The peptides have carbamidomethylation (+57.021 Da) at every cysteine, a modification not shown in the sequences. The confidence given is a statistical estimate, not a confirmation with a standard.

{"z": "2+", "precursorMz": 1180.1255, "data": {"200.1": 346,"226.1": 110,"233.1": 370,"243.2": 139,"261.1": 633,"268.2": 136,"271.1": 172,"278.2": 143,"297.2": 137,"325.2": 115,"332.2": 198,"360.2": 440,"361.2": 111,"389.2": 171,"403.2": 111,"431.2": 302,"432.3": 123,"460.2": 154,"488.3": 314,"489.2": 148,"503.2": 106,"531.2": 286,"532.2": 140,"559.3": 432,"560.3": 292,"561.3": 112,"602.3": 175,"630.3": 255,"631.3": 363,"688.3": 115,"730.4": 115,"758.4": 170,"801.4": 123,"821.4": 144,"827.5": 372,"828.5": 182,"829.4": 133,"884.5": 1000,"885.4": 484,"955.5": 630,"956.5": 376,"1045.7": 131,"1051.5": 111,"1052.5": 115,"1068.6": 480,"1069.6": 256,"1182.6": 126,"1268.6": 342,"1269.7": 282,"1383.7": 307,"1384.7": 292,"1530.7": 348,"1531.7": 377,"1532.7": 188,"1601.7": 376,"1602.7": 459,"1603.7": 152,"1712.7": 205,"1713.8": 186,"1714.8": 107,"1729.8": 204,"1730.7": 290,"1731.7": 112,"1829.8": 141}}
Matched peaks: b3 at 200.1, a4 at 243.2, y2 at 268.2, b4 at 271.1, y3 at 431.2, y3 isotope at 432.3, a6 at 503.2, b6 at 531.2, a7 at 602.3, b7 at 630.3, y5 at 631.3, y6 at 730.4, b8 at 758.4, a9 or y15 2+ at 801.4, y7 at 827.5, y7 isotope at 828.5, b9 at 829.4, y8 at 884.5, y8 isotope at 885.4, y9 at 955.5, y9 isotope at 956.5, y10-NH3 at 1051.5, y10 at 1068.6, y10 isotope at 1069.6, y12 at 1268.6, y12 isotope at 1269.7, y13 at 1383.7, y13 isotope at 1384.7, y14 at 1530.7, y14 isotope at 1531.7, y15 at 1601.7, y15 isotope at 1602.7, y16 at 1729.8
Potential peptides:
  AGAAPYVQAFDSLLAGPVAEYLK(+8) [99%]
Molecular formula: C104[13C]6H167N23[15N]2O32
Theoretical neutral mass: 2358.2351 Da
Intensity explained: 62%
Backbone bonds with an ion: 16 of 22
Measured neutral mass: 2358.236 Da
Stretches of unproven order: A1-A3, P5-Y6, S12-L13, A19-E20, L22-K23

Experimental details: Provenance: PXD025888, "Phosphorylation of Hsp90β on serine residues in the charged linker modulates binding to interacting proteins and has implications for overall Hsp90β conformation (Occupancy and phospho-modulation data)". The sample is from Homo sapiens. Acquisition was done on Orbitrap Fusion. Low-resolution MS/MS; allow 0.5 m/z on fragment masses.